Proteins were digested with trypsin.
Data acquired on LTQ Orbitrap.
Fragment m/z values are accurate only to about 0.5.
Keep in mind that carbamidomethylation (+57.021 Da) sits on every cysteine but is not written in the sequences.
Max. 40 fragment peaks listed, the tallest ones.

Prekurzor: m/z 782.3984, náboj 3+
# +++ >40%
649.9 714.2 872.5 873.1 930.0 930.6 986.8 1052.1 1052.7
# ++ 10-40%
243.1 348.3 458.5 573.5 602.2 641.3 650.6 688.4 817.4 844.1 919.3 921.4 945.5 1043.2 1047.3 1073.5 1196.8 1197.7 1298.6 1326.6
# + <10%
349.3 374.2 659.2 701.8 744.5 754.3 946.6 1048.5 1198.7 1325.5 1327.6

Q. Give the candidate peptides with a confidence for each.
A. LEMIDGLFKPQGAQEDDGLIR
Confidence: high

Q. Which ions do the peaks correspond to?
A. 243.1: b2, 374.2: b3, 458.5: y4, 602.2: b5, 649.9: y12^2, 659.2: b6, 688.4: y6, 701.8: y19^3, 714.2: y13^2, 744.5: a7, 754.3: b7-18, 817.4: y7, 844.1: y15^2, 872.5: y16^2, 919.3: b8, 921.4: y17-17^2 or y17-18^2, 930.0: y17^2, 945.5: y8, 946.6: y8+i, 986.8: y18^2, 1043.2: y19-18^2, 1047.3: b9, 1048.5: b9+i, 1052.1: y19^2, 1073.5: y10, 1298.6: y12

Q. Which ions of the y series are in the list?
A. y4, y6, y7, y8, y10, y12, y13, y15, y16, y17, y18 and y19.

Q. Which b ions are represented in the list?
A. b2, b3, b5, b6, b8 and b9.

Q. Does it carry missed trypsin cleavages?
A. No missed sites.